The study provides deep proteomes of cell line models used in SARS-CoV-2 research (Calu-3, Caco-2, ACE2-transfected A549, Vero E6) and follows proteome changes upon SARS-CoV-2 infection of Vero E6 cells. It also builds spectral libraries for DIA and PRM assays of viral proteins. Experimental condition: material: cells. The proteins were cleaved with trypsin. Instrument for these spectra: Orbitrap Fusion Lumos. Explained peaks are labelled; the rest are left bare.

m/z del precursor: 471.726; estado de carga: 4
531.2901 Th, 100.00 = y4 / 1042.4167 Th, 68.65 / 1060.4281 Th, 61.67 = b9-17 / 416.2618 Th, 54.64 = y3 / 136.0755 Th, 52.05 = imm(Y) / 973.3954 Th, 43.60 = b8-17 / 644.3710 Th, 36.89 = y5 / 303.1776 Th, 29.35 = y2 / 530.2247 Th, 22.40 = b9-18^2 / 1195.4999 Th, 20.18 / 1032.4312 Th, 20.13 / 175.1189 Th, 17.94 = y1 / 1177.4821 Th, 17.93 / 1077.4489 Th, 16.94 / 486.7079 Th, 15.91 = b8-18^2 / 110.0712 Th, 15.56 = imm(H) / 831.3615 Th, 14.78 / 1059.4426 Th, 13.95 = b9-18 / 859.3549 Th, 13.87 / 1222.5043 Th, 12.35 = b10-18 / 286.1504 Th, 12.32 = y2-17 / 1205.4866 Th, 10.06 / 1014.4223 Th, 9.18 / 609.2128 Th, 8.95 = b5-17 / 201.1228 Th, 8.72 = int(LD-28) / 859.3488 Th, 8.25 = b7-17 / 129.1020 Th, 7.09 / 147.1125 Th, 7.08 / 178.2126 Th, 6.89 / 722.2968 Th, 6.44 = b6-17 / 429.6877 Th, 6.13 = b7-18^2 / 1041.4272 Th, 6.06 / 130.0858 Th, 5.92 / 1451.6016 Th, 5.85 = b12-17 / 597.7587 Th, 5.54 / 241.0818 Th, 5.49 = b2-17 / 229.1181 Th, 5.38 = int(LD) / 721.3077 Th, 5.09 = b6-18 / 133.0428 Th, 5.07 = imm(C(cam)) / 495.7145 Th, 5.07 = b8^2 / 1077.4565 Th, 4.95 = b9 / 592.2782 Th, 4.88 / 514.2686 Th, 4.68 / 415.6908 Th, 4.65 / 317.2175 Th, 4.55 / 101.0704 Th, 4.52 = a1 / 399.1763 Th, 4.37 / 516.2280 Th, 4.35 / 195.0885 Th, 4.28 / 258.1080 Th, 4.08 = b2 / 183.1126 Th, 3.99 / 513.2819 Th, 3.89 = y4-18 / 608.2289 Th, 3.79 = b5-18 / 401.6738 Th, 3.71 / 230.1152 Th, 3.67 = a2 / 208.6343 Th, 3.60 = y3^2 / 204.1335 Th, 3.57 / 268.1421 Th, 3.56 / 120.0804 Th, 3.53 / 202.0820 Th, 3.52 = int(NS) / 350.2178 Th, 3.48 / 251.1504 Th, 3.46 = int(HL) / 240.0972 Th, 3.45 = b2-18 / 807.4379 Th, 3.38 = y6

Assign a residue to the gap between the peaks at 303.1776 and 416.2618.
Gap 113.0842: leucine or isoleucine (L/I), residue mass 113.0841.

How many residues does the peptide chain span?
15 amino acid residues.

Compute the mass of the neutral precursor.
(m/z − 1.00728) × 4 = 1882.875 Da.

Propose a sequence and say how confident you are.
{"QEAC(+57.02)HLHNSYLDLQR": "99%"}

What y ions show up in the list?
y1, y2, y3, y4, y5 and y6.

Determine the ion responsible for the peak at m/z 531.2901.
The signal at m/z 531.2901 corresponds to y4, namely the last 4 residues (DLQR), charge 1+.

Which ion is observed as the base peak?
It is y4 at m/z 531.2901: the last 4 residues (DLQR), charge 1+.